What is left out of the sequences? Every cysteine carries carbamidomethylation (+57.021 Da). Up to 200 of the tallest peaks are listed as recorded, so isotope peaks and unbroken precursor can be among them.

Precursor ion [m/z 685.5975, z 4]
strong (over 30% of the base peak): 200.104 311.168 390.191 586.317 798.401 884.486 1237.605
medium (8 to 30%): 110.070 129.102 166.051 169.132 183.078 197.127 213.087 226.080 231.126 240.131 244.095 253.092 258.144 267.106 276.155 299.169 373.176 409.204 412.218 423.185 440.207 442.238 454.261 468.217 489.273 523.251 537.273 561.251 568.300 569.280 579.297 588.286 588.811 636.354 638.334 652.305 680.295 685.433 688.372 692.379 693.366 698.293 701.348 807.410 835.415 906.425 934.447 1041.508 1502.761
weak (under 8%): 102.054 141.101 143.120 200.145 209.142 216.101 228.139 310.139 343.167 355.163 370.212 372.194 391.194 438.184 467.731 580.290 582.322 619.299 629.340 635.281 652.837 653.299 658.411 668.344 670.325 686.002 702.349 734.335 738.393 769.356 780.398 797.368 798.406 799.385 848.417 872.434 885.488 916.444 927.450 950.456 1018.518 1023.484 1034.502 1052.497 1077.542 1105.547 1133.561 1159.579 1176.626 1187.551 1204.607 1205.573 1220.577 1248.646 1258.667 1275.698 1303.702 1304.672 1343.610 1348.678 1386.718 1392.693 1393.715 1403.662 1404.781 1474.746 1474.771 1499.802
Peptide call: AQVAAKHETSKDHVPVNEPDPVNEK
Est. probability: 90%
Formula: C117H187N35O41; Precursor mass error: -0.5 ppm; Protein match: Uncharacterized protein (U3KPB9); Organism: Oryctolagus cuniculus; Precursor neutral mass: 2738.361 Da; Order not fixed by the main ion series: A1-Q2, A5-V14, P15-N17, E24-K25
Identified fragments:
  586.317 y5
  200.104 b2
  798.401 y7
  390.191 y3
  1237.605 y11
  129.102 y1-H2O
  489.273 y4
  183.078 b2-NH3
  701.348 y6
  276.155 y2
  258.144 y2-H2O
  299.169 b3
  568.300 y5-H2O
  523.251 internal-PDPVN
  373.176 y3-NH3
  110.070 imm H
  1502.761 b14
  468.217 internal-SKDH
  780.398 y7-H2O
  1023.484 y9-H2O
  102.054 imm E
  310.139 internal-PDP
  370.212 b4
  619.299 y11^2+
  927.450 y8
  372.194 y3-H2O
  1220.577 y11-NH3
  702.349 y6 isotope
  1077.542 b20^2+
  1474.771 a14
  1248.646 b12-H2O
  391.194 y3 isotope

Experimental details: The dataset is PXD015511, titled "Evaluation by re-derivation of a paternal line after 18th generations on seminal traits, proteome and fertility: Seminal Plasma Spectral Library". Sampled organism(s): Oryctolagus cuniculus. The study asks whether 18 generations of selection for daily weight gain in a paternal rabbit line changed semen traits, the seminal plasma and sperm proteome, and fertility, by comparing two groups re-derived from vitrified embryos. These runs form a spectral library: a pool of seminal plasma from both groups, split into gel slices and run in data-dependent mode to support later SWATH quantification. Conditions of this sample: strain: paternal line R; material: seminal plasma; extract: 1D SDS-PAGE gel slices, in-gel trypsin digest. Protease used: trypsin. Data acquired on TripleTOF 5600.